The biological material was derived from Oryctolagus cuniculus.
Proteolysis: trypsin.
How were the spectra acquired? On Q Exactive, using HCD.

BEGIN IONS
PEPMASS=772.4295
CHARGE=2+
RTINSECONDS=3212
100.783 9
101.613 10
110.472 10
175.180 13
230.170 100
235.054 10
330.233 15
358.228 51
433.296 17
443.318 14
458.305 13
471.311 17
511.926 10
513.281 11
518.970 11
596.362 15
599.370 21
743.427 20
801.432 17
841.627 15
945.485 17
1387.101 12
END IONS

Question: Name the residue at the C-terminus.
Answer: K (lysine).

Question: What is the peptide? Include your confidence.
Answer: (+229.16)-QLQSDFYGK(+229.16) (0.99)

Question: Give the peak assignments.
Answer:
230.170  whole tag
358.228  b1
599.370  b3
743.427  y4
471.311  b2
801.432  b5
945.485  y6
433.296  y2
330.233  a1
596.362  y3
443.318  a2

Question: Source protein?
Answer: Early endosome antigen 1 (EEA1, G1SWY6), residues 942 to 950.

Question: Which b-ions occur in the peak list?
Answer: b1, b2, b3 and b5.

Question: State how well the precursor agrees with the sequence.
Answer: Referenced to the computed m/z of 772.4297, the error is -0.2 ppm.

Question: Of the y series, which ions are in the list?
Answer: y2, y3, y4 and y6.